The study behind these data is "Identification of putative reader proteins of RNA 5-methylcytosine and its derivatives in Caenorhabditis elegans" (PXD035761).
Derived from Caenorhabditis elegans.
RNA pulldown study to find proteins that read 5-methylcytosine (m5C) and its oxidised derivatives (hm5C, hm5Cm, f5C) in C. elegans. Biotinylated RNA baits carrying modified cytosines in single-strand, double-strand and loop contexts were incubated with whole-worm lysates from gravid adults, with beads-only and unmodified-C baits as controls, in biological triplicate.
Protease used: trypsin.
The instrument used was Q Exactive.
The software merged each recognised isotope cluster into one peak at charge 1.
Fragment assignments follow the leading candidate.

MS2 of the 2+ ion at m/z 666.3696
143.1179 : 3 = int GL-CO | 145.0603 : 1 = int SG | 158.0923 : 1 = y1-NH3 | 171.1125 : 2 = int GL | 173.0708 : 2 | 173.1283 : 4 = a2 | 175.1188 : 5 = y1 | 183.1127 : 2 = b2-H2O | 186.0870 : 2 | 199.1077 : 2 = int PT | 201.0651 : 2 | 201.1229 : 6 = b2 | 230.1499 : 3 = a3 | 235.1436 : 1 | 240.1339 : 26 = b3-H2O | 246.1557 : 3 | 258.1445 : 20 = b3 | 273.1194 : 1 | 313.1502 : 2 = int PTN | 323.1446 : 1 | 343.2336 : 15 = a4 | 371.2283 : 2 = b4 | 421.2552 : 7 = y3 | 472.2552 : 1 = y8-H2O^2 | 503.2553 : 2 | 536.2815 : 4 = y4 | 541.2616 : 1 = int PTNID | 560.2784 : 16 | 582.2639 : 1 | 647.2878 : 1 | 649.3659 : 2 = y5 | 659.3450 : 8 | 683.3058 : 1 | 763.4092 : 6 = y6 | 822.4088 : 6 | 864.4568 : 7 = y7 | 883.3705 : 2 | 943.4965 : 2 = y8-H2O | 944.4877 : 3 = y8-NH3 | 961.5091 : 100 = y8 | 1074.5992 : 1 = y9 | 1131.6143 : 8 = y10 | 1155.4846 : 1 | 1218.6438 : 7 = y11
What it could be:
* ISGLPTNIDFVR (high, 99%)
Modified residues: none | Formula: C60H98N16O18 | Calculated monoisotopic mass: 1330.7245 Da | Precursor mass error: +0.1 ppm | Explained intensity: 83% | Bond coverage: 10 of 11 | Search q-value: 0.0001 | Protein: Methylcrotonoyl-CoA carboxylase subunit alpha, mitochondrial (mccc-1, O45430) | Protein's organism: Caenorhabditis elegans